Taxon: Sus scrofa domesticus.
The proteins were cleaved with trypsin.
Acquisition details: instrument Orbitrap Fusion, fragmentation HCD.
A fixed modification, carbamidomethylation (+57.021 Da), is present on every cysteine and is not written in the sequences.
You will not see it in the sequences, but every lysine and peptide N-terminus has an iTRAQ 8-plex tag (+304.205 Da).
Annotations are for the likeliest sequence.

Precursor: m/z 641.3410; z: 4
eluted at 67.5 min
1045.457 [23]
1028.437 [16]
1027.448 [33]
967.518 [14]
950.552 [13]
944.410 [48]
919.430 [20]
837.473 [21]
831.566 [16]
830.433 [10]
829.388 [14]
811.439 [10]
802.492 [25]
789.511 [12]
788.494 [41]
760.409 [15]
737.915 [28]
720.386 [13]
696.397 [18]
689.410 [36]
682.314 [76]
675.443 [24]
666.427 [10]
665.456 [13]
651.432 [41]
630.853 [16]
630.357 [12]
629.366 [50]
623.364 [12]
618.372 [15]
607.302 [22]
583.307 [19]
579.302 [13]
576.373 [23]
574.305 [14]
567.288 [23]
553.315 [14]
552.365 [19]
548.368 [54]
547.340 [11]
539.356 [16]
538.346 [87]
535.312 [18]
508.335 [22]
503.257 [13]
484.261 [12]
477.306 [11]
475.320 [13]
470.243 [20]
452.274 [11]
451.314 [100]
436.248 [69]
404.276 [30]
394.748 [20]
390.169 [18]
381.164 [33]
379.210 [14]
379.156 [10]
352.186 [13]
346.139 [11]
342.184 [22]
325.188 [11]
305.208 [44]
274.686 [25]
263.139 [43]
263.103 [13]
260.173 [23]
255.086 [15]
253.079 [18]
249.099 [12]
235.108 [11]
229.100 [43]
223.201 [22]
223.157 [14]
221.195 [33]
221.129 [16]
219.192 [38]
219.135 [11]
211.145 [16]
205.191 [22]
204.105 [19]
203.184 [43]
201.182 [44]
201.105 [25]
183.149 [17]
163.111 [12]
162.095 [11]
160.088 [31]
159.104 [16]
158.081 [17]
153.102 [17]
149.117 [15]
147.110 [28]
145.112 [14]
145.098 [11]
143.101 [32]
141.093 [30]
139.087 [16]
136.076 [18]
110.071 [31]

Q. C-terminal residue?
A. Lysine, i.e. K.

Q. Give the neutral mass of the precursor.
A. Applying (m/z − 1.00728) × 4 yields 2561.335 Da.

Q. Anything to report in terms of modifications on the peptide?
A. No modification to report.

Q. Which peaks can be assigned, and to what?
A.
m/z 451.31: y1
m/z 538.35: y2
m/z 651.43: y3
m/z 788.49: y4
m/z 394.75: y4^2
m/z 629.37: y8^2
m/z 436.25: b1
m/z 567.29: b2
m/z 682.31: b3
m/z 829.39: b4
m/z 944.41: b5
m/z 1045.46: b6
m/z 1027.45: b6-18
m/z 342.18: LPM internal
m/z 379.21: LQH internal
m/z 470.24: PMLQ internal
m/z 607.30: PMLQH internal
m/z 720.39: PMLQHI internal
m/z 110.07: H immonium

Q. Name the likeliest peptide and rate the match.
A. MMDFDTFLPMLQHISK [secure, 99%]

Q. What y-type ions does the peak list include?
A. y1, y2, y3, y4 and y8.

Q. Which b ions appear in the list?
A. b1, b2, b3, b4, b5 and b6.

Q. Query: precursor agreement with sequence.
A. Error +1.7 ppm vs. calculated m/z 641.3399.

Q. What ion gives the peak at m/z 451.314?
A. mz=451.314; ion=y1; description=the last residue (K), charge 1+